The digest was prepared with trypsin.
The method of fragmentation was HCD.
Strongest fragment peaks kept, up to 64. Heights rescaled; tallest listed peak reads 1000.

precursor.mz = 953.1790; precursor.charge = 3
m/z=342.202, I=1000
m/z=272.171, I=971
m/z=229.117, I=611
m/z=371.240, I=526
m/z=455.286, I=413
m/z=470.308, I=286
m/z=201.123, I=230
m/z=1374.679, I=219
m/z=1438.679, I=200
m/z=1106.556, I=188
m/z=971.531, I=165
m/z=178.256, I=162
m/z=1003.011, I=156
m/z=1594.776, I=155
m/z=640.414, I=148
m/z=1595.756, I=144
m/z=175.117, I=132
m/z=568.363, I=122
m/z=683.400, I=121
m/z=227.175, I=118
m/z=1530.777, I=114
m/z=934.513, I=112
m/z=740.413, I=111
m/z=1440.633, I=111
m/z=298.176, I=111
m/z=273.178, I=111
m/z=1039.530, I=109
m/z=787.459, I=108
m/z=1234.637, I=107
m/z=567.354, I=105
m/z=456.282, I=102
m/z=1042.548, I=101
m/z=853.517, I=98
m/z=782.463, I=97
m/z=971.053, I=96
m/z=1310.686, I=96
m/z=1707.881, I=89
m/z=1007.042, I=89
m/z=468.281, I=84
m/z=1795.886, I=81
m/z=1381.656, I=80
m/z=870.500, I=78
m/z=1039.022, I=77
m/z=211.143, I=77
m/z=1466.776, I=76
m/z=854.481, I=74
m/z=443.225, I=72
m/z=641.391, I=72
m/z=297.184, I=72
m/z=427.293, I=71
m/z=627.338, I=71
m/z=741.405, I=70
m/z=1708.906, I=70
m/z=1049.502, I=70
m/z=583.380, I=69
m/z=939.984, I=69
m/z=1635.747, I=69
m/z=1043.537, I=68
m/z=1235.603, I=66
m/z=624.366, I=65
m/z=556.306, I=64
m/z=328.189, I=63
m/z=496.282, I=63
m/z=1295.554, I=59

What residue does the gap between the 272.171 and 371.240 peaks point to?
Gap: 99.069 | Match: valine (V) | Residue mass: 99.068

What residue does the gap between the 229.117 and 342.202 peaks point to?
The peaks are 113.085 apart, matching leucine or isoleucine (L/I) with residue mass 113.084.

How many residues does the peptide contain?
The peptide is 27 residues long.

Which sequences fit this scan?
DLLLLDVAPLSLGVGM[+15.9949]QGDM[+15.9949]FGIVVPR
How sure: confident, 99%
Could also be: none

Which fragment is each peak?
175.117 y1, 272.171 y2, 371.240 y3, 470.308 y4, 640.414 y6, 934.513 y8, 1106.556 y10, 1234.637 y11, 1381.656 y12, 1438.679 y13, 1594.776 y15, 1707.881 y16, 1003.011 y19 2+, 229.117 b2, 342.202 b3, 455.286 b4, 568.363 b5, 683.400 b6, 782.463 b7, 853.517 b8, 1374.679 y13-CH4SO, 1530.777 y15-CH4SO, 201.123 a2, 427.293 a4, 211.143 int. PL, 227.175 int. LL, 298.176 int. PLS, 328.189 int. LDV, 468.281 int. PLSLG

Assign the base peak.
At m/z 342.202: b3, corresponding to the first 3 residues (DLL), charge 1+.